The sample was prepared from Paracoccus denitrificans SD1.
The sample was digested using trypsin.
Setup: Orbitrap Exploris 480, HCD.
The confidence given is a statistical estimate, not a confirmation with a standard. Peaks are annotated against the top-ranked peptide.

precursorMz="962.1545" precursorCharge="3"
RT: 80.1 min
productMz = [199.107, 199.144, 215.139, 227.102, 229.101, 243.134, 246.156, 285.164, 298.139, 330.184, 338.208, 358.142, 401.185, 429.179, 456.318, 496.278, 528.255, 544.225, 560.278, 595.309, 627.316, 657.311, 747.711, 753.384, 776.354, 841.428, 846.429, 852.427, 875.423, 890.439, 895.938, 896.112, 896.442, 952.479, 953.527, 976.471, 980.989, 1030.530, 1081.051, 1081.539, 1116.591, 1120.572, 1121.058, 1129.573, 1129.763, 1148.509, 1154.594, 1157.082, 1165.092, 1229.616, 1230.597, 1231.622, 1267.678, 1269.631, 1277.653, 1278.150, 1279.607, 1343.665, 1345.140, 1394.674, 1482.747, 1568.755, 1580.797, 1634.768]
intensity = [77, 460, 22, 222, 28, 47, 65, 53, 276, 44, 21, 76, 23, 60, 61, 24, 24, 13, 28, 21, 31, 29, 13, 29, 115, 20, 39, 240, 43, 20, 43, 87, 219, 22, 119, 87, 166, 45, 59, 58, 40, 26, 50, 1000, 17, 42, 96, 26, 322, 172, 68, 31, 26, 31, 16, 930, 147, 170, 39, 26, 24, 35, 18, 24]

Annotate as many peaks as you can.
246.156: y2 | 560.278: y5 | 776.354: y7 | 875.423: y8 | 976.471: y9 | 1148.509: y11 | 1634.768: y15 | 895.938: y16 2+ | 952.479: y17 2+ | 980.989: y18 2+ | 1030.530: y19 2+ | 1081.051: y20 2+ | 1129.573: y21 2+ | 1165.092: y22 2+ | 1229.616: y23 2+ | 1278.150: y24 2+ | 852.427: y24 3+ | 1343.665: y25 2+ | 896.112: y25 3+ | 199.144: b2 | 330.184: b3 | 627.316: b6 | 1120.572: y21-H2O 2+ | 1121.058: y21-NH3 2+ | 1269.631: y24-NH3 2+ | 199.107: int. PT | 227.102: int. PE | 229.101: int. MP | 298.139: int. PEA | 358.142: int. MPE | 429.179: int. MPEA | 595.309: int. PEAPTV | 896.442: y25 3+ M+1

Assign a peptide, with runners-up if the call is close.
VVMPEAPTVGIRPLFEGDTVSENAEAR (confident)